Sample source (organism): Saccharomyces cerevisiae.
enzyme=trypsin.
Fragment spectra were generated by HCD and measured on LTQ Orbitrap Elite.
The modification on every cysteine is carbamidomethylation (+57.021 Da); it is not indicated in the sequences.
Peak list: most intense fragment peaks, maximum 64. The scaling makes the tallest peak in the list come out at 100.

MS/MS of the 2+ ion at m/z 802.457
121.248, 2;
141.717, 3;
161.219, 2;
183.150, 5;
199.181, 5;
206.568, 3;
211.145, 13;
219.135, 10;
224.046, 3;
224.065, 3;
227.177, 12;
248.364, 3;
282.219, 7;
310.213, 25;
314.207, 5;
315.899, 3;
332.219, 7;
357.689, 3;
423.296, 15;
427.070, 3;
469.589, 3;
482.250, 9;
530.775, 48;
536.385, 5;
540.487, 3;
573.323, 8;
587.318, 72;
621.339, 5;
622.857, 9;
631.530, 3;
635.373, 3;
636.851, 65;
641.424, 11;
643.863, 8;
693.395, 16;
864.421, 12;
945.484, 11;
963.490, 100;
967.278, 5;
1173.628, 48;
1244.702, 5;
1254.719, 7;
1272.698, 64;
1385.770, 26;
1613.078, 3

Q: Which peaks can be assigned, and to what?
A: y2 +LS = 219.135, y3 +L = 332.219, y6 +PLV = 641.424, b5 = 621.339, b7 +NE = 864.421, b8 +V = 963.490, b8²⁺ = 482.250, b9²⁺ +P = 530.775, b10 +L = 1173.628, b10²⁺ = 587.318, b11 +V = 1272.698, b11²⁺ = 636.851, b12 +L = 1385.770, b12²⁺ = 693.395, y3-H2O = 314.207, b8-H2O = 945.484, a11 = 1244.702, int PL-CO = 183.150, int LI-CO = 199.181, int PL = 211.145, int LI = 227.177, int VPL = 310.213, int PLVL = 423.296, int PLVLL = 536.385

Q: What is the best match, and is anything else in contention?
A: ELIHQNEVPLVLLS 0.99

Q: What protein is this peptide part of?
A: Flavohemoprotein (YHB1, P39676), residues 266 to 279.